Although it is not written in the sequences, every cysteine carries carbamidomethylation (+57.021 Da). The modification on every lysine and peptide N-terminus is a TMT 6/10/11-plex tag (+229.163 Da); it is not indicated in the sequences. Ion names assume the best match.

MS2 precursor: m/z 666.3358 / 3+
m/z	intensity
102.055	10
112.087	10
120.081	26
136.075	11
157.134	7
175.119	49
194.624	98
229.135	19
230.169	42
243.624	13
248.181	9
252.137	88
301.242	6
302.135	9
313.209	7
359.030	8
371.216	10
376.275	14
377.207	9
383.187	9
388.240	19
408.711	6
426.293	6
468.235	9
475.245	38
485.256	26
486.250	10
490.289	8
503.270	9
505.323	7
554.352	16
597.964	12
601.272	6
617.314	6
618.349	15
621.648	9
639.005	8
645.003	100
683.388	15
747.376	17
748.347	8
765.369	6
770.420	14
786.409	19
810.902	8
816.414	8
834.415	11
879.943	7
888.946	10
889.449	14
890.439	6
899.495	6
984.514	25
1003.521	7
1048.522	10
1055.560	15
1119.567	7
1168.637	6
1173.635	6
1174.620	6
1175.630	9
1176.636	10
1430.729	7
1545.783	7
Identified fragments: 175.119 = y1 +R; 388.240 = y3 +GR; 194.624 = y3^2; 503.270 = y4 +N[+0.9840]; 252.137 = y4^2; 765.369 = y6 +FD; 383.187 = y6^2; 475.245 = y8^2 +AL; 810.902 = y14^2; 377.207 = b1 +M[+15.9949]; 490.289 = b2 +L; 618.349 = b3 +Q; 747.376 = b4 +E; 834.415 = b5 +S; 1048.522 = b7 +VD; 1119.567 = b8 +A; 313.209 = y2-H2O; 371.216 = y3-NH3; 485.256 = y4-H2O; 486.250 = y4-NH3; 243.624 = y4-NH3^2; 601.272 = y5-NH3; 748.347 = y6-NH3; 426.293 = b2-CH4SO; 554.352 = b3-CH4SO; 683.388 = b4-CH4SO; 770.420 = b5-CH4SO; 816.414 = b5-H2O; 984.514 = b7-CH4SO; 1055.560 = b8-CH4SO; 1168.637 = b9-CH4SO; 1430.729 = b11-CH4SO; 645.003 = precursor-CH4SO^3; 302.135 = internal SVD; 102.055 = imm. E; 112.087 = imm. R-NH3; 120.081 = imm. F; 230.169 = whole tag
First choice: M[+15.9949]LQESVDALFDN[+0.9840]GRR (0.99)
PTMs: oxidation on M1 and deamidation on N12
Molecular formula: C81[13C]4H138N23[15N]O29S
Monoisotopic mass: 1995.9887 Da
Cleavages seen: 11 of 14
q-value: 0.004
Organism: Qipengyuania flava
Measured neutral mass: 1995.986 Da

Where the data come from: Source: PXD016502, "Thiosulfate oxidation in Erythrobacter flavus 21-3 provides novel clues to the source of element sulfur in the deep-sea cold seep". Derived from Qipengyuania flava. enzyme=trypsin. The peptide ions were fragmented by HCD; the mass spectrometer was Q Exactive Plus.